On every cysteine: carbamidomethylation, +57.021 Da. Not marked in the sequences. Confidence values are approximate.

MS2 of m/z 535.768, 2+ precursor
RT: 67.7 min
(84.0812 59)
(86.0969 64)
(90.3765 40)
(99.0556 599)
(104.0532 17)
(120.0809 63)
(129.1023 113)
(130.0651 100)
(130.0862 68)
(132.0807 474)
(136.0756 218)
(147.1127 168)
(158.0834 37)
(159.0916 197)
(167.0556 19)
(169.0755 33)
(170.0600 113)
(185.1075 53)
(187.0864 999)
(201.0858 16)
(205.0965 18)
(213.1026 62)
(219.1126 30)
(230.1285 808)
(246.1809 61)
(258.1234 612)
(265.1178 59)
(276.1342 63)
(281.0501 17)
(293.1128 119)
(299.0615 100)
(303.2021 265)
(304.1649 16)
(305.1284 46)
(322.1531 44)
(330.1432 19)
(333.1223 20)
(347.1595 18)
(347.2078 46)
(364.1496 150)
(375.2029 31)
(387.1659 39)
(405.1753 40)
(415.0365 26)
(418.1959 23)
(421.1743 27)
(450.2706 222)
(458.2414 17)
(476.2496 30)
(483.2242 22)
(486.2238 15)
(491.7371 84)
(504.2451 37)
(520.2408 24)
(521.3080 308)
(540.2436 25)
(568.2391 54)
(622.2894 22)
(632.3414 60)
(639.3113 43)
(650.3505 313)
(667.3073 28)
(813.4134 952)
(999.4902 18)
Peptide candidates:
- AWYEAFGVK (99%)
Share of listed intensity explained: 60% | Protein: Endopeptidase PepO (pepO, D8DYM9) | Species: Segatella baroniae | Precursor neutral mass: 1069.521 Da | Order not shown by the fragments: none
Peak assignments:
y1	147.1127
y2	246.1809
y3	303.2021
y4	450.2706
y5	521.3080
y6	650.3505
y7	813.4134
y8	999.4902
b2	258.1234
y1-H2O	129.1023
y1-NH3	130.0862
y6-H2O	632.3414
y8-NH3++	491.7371
a2	230.1285
int. EA	201.0858
int. FG	205.0965
int. AF	219.1126
int. YE-CO	265.1178
int. AFG	276.1342
int. YE	293.1128
int. FGV	304.1649
int. YEA	364.1496
int. AFGV	375.2029
int. EAFG	405.1753
imm. K-NH3	84.0812
imm. F	120.0809
imm. Y	136.0756
imm. W	159.0916

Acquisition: This one is from Segatella baroniae B14. The sample: strain: B14; material: cells; medium: M2-B. Proteolysis: trypsin. Acquired on Q Exactive HF with HCD.